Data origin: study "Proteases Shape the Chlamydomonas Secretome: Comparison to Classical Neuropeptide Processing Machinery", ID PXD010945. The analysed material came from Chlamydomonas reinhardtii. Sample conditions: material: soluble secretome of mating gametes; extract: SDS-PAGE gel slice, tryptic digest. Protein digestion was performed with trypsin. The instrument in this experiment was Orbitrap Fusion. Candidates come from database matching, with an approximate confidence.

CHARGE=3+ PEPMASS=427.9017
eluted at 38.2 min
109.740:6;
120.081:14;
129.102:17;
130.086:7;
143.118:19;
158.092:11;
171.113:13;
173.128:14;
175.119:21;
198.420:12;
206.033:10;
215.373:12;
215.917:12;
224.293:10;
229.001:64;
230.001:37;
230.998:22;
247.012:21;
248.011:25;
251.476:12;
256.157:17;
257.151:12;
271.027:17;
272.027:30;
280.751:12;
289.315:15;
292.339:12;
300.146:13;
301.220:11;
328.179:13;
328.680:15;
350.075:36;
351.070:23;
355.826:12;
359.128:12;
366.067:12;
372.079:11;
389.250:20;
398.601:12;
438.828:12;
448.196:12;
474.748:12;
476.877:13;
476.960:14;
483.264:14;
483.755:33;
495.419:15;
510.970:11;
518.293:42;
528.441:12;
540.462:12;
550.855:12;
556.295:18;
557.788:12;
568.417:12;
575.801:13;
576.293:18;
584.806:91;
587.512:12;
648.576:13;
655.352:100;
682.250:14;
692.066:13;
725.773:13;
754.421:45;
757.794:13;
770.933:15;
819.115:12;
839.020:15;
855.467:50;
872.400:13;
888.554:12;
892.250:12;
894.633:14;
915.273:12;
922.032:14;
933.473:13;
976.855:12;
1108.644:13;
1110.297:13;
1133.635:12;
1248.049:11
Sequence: LGGAQTVHETIR (99%)
PTMs: none
Molecular formula: C54H92N18O18
Calculated mass: 1280.6837 Da
Error: -0.3 ppm
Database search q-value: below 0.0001
Protein match: Coatomer subunit alpha (CHLRE_13g565850v5, A0A2K3CZA0)
Neutral mass: 1280.683 Da
Residues the ladder does not order: G3-Q5, T10-I11
Fragment annotation:
* 143.118 = a2
* 158.092 = y1-NH3
* 171.113 = b2
* 175.119 = y1
* 328.179 = y5 2+
* 389.250 = y3
* 483.264 = y8-H2O 2+
* 483.755 = y8-NH3 2+
* 518.293 = y4
* 556.295 = y10 2+
* 575.801 = y11-H2O 2+
* 576.293 = y11-NH3 2+
* 584.806 = y11 2+
* 655.352 = y5
* 754.421 = y6
* 855.467 = y7